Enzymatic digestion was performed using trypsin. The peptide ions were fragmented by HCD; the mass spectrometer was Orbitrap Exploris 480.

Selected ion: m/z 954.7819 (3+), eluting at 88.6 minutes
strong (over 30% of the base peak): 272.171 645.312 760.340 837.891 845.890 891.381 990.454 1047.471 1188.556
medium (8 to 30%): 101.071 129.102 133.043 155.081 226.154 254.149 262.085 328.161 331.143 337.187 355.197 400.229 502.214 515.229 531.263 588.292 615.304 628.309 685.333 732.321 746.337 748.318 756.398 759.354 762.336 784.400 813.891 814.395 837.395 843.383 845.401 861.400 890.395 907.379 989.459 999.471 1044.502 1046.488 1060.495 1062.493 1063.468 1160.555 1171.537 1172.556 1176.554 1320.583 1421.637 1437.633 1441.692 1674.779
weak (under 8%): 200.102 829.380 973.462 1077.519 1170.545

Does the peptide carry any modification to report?
Yes. Modification(s): oxidation on M7, carbamidomethylation on C16 and deamidation on N21.

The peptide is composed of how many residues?
Number of residues: 27.

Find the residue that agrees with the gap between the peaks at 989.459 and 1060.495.
The spacing comes out at 71.036. That corresponds to alanine (A), residue mass 71.037.

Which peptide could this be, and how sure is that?
ISGEDLM(ox)VQAQPGVTC(cam)LGVMN(deam)GGMQPR
Confidence in the match: 0.99
Competing matches: none in contention

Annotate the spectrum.
  101.071 imm Q
  133.043 imm C(cam)
  155.081 internal PG
  200.102 internal QA
  254.149 internal PGV
  262.085 internal TC(cam)
  272.171 y2
  328.161 internal QAQ
  331.143 internal C(cam)LG
  355.197 internal PGVT
  400.229 y3
  502.214 b5
  515.229 internal PGVTC(cam)
  588.292 y5
  615.304 b6
  628.309 internal PGVTC(cam)L
  645.312 y6
  760.340 y7
  762.336 b7
  829.380 y16-NH3++
  837.891 y16++
  843.383 b8-H2O
  861.400 b8
  891.381 y8
  989.459 b9
  990.454 y9
  1047.471 y10
  1060.495 b10
  1160.555 y11
  1170.545 b11-H2O
  1171.537 b11-NH3
  1172.556 y22-NH3++
  1188.556 b11
  1320.583 y12
  1421.637 y13
  1441.692 b14
  1674.779 y16

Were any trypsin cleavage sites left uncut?
No site was missed.

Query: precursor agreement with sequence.
Theoretical m/z 954.7799; mass error +2.0 ppm.

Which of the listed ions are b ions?
b5, b6, b7, b8, b9, b10, b11 and b14.